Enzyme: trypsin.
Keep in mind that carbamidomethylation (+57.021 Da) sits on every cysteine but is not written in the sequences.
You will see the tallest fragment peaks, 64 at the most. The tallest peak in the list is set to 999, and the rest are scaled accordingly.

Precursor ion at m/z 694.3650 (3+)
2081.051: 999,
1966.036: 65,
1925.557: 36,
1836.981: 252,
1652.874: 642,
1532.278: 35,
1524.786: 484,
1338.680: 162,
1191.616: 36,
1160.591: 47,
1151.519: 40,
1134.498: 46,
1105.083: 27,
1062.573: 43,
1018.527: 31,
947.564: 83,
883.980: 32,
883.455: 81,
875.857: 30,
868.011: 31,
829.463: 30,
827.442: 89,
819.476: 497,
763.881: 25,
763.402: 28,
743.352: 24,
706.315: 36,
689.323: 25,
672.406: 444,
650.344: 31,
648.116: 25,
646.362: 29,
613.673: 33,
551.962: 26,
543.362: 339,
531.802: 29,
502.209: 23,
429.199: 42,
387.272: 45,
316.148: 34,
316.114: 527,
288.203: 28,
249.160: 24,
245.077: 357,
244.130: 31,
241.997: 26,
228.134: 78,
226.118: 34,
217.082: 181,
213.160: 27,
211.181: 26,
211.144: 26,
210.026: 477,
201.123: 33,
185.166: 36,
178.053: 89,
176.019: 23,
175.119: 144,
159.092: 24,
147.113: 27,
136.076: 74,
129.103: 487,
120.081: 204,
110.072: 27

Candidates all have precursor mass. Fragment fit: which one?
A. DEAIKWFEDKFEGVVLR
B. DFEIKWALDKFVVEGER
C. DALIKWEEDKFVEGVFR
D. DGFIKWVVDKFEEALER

Choice A (DEAIKWFEDKFEGVVLR). Totals of matched b and y ions: 16 for A, 3 for B, 2 for C and 2 for D.

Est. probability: 0.99
Peak assignments:
m/z 120.081: immonium F
m/z 159.092: immonium W
m/z 175.119: y1+
m/z 185.166: internal VL-CO
m/z 213.160: internal VL
m/z 217.082: a2+
m/z 244.130: internal DK
m/z 245.077: b2+
m/z 288.203: y2+
m/z 316.114: b3+
m/z 387.272: y3+
m/z 429.199: b4+
m/z 531.802: y9++
m/z 543.362: y5+
m/z 672.406: y6+
m/z 819.476: y7+
m/z 947.564: y8+
m/z 1134.498: b9+
m/z 1524.786: y12+
m/z 1652.874: y13+
m/z 1836.981: y15+
m/z 1966.036: y16+